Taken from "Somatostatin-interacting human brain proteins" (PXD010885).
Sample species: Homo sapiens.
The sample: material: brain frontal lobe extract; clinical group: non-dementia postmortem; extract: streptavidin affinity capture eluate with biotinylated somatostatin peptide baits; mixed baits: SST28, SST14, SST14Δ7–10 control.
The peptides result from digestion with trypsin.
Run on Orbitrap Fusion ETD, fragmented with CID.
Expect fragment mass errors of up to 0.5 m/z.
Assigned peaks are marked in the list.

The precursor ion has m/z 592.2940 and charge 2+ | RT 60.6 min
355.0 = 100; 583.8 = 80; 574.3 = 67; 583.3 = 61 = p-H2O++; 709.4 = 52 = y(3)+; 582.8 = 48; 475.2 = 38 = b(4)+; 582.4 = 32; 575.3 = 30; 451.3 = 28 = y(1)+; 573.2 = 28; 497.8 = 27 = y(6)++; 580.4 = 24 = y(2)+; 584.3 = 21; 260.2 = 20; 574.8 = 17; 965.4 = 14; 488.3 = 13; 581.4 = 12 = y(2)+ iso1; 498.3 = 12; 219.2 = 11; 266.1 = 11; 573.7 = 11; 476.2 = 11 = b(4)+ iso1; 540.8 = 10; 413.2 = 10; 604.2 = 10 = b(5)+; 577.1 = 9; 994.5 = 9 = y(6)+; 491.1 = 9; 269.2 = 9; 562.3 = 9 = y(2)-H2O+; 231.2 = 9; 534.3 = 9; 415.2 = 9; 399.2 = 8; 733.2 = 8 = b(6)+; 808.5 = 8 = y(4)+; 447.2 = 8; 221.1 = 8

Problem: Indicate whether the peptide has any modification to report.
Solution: Yes. Present: acetylation on the N-terminus, oxidation on M1 and an iTRAQ 8-plex tag on K7.

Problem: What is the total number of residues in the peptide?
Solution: Number of residues: 7.

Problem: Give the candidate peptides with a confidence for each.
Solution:
* (ac)-M(ox)EGVEEK(itraq8) (prob. 99%)

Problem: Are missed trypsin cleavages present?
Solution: None were missed.